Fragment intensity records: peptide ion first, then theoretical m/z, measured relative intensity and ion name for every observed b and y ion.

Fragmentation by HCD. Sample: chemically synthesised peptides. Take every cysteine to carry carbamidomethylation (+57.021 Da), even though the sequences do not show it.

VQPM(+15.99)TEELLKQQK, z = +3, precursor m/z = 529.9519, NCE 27
147.113 1 y1
228.134 19 b2
275.171 1 y2
379.250 1 y6^2+
403.230 1 y3
443.771 1 y7^2+
508.293 1 y8^2+
531.325 1 y4
558.817 1 y9^2+
632.334 2 y10^2+
644.409 1 y5
680.861 100 y11^2+
744.890 1 y12^2+
757.493 1 y6
886.536 1 y7
1015.578 1 y8
1116.626 2 y9
1263.661 1 y10

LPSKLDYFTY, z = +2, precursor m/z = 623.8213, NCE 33
182.081 94 y1
211.144 14 b2
270.181 1 b5^2+
283.129 100 y2
298.176 3 b3
327.695 1 b6^2+
409.226 2 b7^2+
426.271 11 b4
430.197 3 y3
482.761 4 b8^2+
533.284 5 b9^2+
539.355 7 b5
567.279 17 y9^2+
593.261 1 y4
654.382 14 b6
817.445 21 b7
821.372 1 y6
949.467 2 y7
964.514 30 b8
1036.499 10 y8
1065.562 9 b9
1133.551 10 y9

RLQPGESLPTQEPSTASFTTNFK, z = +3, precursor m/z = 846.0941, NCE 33
147.113 6 y1
294.181 10 y2
408.224 13 y3
509.272 18 y4
540.296 4 b10^2+
600.798 20 y11^2+
610.320 27 y5
668.846 8 b12^2+
681.368 3 b6
757.388 19 y6
828.399 3 y15^2+
844.420 42 y7
846.931 6 b16^2+
915.457 26 y8
1016.505 21 y9
1103.537 27 y10
1200.589 100 y11
1207.643 15 b11
1329.632 15 y12
1336.686 45 b12

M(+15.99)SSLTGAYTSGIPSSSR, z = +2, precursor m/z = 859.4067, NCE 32
175.119 10 y1
235.075 39 b2
262.151 5 y2
322.107 25 b3
349.183 3 y3
436.215 4 y4
533.268 100 y5
536.238 4 b5
703.373 16 y7
790.405 21 y8
891.453 34 y9
1054.516 44 y10
1125.553 13 y11
1182.575 46 y12
1283.623 40 y13
1396.707 6 y14
1483.739 10 y15

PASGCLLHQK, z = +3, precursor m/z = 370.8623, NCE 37
147.113 20 y1
169.097 59 b2
206.619 8 y3^2+
256.129 35 b3
263.161 1 y4^2+
275.171 52 y2
313.151 24 b4
319.703 2 y5^2+
399.718 6 y6^2+
412.230 100 y3
428.229 4 y7^2+
471.745 2 y8^2+
473.181 26 b5
525.314 39 y4
586.265 4 b6
638.398 25 y5
798.429 6 y6
855.451 9 y7
942.483 4 y8

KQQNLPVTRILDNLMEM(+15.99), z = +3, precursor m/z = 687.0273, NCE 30
166.053 98 y1
257.161 3 b2
295.096 48 y2
385.219 2 b3
426.136 20 y3
499.262 2 b4
533.312 4 b9^2+
539.220 2 y4
589.854 3 b10^2+
612.346 9 b5
646.396 13 b11^2+
703.909 17 b12^2+
760.931 62 b13^2+
808.468 7 b7
817.473 100 b14^2+
882.993 76 b15^2+
909.515 4 b8
947.514 50 b16^2+

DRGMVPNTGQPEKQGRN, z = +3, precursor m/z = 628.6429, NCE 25
133.061 7 y1
272.135 6 b2
301.672 8 y5^2+
346.183 7 y3
414.720 90 y7^2+
436.208 20 b8^2+
464.719 14 b9^2+
474.242 14 y4
478.749 6 y8^2+
507.260 7 y9^2+
528.748 8 b10^2+
557.784 14 y10^2+
559.266 64 b5
602.337 8 y5
663.331 26 y12^2+
770.361 25 b7
806.897 13 y15^2+
828.432 100 y7
928.431 21 b9
1056.489 31 b10